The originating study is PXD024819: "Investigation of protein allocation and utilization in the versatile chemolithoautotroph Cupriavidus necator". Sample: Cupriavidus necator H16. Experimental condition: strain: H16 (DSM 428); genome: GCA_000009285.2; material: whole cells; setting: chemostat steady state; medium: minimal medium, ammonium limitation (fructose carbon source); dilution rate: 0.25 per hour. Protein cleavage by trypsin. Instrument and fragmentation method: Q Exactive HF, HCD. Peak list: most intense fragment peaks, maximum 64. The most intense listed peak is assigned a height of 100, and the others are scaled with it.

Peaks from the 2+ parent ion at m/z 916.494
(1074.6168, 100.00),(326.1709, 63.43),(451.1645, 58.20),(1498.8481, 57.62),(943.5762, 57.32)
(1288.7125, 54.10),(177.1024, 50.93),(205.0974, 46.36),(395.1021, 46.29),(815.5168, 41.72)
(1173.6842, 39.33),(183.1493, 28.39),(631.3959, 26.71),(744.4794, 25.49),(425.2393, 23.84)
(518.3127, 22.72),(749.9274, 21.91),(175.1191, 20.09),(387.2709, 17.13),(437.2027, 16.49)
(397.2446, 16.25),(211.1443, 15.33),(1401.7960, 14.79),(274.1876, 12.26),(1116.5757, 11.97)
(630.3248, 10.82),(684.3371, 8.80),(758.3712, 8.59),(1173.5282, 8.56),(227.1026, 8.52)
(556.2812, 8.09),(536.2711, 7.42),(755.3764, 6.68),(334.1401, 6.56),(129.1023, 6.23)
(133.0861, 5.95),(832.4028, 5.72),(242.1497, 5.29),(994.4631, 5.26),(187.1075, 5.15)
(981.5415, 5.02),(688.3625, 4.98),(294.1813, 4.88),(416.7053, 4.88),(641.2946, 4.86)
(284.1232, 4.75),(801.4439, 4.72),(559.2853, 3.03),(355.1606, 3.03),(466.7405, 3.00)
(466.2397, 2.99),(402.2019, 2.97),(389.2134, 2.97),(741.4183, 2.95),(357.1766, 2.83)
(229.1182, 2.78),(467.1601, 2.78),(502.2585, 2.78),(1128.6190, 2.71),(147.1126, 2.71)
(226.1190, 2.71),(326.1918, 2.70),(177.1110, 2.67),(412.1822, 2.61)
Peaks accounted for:
  175.1191 y1 +R
  274.1876 y2 +V
  387.2709 y3 +L
  518.3127 y4 +M
  631.3959 y5 +L
  744.4794 y6 +I
  815.5168 y7 +A
  943.5762 y8 +Q
  1074.6168 y9 +M
  1173.6842 y10 +V
  1288.7125 y11 +D
  1401.7960 y12 +L
  1498.8481 y13 +P
  749.9274 y13^2
  205.0974 b2 +GF
  334.1401 b3 +E
  758.3712 b7
  741.4183 y13-17^2
  641.2946 b6-18
  177.1024 a2
  183.1493 int. PL-28
  211.1443 int. PL
  227.1026 int. EP
  229.1182 int. LD
  326.1709 int. PLD
  425.2393 int. PLDV
  556.2812 int. PLDVM
  684.3371 int. PLDVMQ
Potential peptides:
1) GFEPLDVMQAILMLVR 99%
PTMs: none
Formula: C83H138N20O22S2
Theoretical neutral mass: 1830.9736 Da
Matched intensity: 73%
Protein's organism: Cupriavidus necator
Measured neutral mass: 1830.973 Da
Termini: one end was not made by the enzyme
Order not fixed by the main ion series: G1-F2